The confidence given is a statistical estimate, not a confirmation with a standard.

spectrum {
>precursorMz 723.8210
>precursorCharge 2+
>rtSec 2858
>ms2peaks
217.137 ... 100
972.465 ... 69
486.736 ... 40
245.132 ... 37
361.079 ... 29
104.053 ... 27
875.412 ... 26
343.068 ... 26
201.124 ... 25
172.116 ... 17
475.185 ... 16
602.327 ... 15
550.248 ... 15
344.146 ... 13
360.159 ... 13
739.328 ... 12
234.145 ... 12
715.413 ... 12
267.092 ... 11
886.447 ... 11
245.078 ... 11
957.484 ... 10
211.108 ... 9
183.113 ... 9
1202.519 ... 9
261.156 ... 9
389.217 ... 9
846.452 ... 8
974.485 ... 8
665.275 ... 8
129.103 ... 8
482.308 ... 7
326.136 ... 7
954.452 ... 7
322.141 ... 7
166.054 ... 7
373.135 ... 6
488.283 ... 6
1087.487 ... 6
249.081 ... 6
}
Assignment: MLDDPPLDGGSDSK
Confidence in the match: 90%
PTMs: none | Molecular formula: C59H95N15O25S | Calculated mass: 1445.6344 Da | Explained intensity: 57% | Cleavages seen: 7 of 13 | From protein: Uncharacterized protein (Mp_4g05140, A0AAF6B6J3) | Protein positions: 1349-1362 | Organism: Marchantia polymorpha | Stretches of unproven order: M1-L2, P6-L7, G9-D12, S13-K14
Assignments: M immonium at 104.053; y1-H2O at 129.103; a2 at 217.137; y2 at 234.145; b2 at 245.132; b3 at 360.159; b4 at 475.185; y10²⁺ at 486.736; y6 at 550.248; y7 at 665.275; y9 at 875.412; y10-H2O at 954.452; y10 at 972.465; y11 at 1087.487; y12 at 1202.519
Probably mixed in: EVDEQMINVQNK, 2+, precursor 723.85. Ions: y2 at 261.156; b3 at 344.146; y3 at 389.217; y4 at 488.283; y5 at 602.327; y6 at 715.413; y7 at 846.452

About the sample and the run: Species of origin: Marchantia polymorpha. Protease used: trypsin. Peptides were fragmented with HCD and the spectra were recorded on Q Exactive.